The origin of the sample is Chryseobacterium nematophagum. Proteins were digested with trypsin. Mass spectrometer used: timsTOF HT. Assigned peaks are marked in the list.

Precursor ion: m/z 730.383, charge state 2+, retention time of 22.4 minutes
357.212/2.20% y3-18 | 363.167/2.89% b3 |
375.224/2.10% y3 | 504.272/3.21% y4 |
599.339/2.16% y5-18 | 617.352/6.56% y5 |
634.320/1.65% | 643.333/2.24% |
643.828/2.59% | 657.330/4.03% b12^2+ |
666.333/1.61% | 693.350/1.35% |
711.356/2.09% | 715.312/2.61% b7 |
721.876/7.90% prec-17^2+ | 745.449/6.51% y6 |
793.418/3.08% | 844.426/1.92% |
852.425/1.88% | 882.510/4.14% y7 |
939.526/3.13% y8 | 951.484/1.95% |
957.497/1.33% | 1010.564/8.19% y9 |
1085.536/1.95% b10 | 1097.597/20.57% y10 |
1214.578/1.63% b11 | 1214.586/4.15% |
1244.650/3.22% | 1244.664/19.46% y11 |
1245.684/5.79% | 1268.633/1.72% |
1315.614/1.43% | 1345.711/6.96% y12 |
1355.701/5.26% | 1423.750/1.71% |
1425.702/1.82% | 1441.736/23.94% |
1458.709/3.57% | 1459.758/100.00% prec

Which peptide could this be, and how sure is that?
NTFSAGHKIEEVK [99%]

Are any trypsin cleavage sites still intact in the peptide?
No cut occurred after K8, so the count is 1.